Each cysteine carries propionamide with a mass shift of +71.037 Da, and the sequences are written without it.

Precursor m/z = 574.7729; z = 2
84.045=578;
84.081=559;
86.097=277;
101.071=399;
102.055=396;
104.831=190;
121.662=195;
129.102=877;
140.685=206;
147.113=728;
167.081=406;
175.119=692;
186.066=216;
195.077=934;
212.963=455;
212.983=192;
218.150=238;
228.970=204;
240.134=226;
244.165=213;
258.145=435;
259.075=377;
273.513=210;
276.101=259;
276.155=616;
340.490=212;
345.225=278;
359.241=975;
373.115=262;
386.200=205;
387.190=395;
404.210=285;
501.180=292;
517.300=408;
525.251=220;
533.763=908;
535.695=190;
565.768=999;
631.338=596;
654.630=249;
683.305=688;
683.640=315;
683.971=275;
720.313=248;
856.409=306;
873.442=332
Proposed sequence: QM(ox)NQNLQEK (prob. 99%)
Monoisotopic mass: 1147.5292 Da | Error: +1.8 ppm | Share of listed intensity explained: 51% | Bonds covered: 6 of 8
Identified fragments: 565.77 [precursor-H2O(2+)]; 129.10 [y1-H2O]; 147.11 [y1]; 276.16 [y2]; 631.34 [y5]; 84.05 [imm. E-H2O]; 84.08 [imm. K-NH3]; 258.15 [y2-H2O]; 517.30 [y4]; 101.07 [a1]; 102.06 [imm. E]; 387.19 [y3-NH3]; 259.08 [b2-NH3]; 873.44 [y7]; 856.41 [y7-NH3]; 501.18 [b4-NH3]; 404.21 [y3]; 86.10 [imm. L/I]; 373.12 [b3-NH3]; 276.10 [b2]; 386.20 [y3-H2O]

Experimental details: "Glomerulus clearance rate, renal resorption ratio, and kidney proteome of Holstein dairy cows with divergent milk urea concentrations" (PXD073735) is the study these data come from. The sample is from Bos taurus. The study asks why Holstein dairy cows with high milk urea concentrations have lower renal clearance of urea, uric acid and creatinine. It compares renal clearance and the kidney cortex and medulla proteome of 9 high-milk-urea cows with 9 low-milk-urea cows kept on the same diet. The sample: strain: German Holstein; material: kidney cortex and medulla; medium: total mixed ration, 15% crude protein. For digestion, trypsin was used. Note that the instrument was Q Exactive HF.